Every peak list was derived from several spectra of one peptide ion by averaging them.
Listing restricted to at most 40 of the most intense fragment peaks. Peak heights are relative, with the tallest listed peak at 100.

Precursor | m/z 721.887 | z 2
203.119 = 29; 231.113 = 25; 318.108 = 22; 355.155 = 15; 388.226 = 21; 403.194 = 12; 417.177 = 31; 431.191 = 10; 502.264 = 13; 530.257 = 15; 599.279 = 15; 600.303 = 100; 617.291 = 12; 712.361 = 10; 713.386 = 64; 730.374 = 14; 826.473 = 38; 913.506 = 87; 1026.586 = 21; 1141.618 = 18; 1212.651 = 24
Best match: VMADISLLPDNVR
ID confidence: 99%
PTMs: none
Cleavages seen: 8 of 12
Residues the ladder does not order: V1-M2, P9-D10, N11-R13
Peak labels: 203.12 = a2 | 231.11 = b2 | 318.11 = int MAD | 388.23 = y3 | 417.18 = b4 | 431.19 = int MADI | 502.26 = a5 | 530.26 = b5 | 599.28 = b6-18 | 600.30 = y5 | 617.29 = b6 | 712.36 = b7-18 | 713.39 = y6 | 730.37 = b7 | 826.47 = y7 | 913.51 = y8 | 1026.59 = y9 | 1141.62 = y10 | 1212.65 = y11

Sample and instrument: Biological source: Zea mays. Fragmentation technique: CID.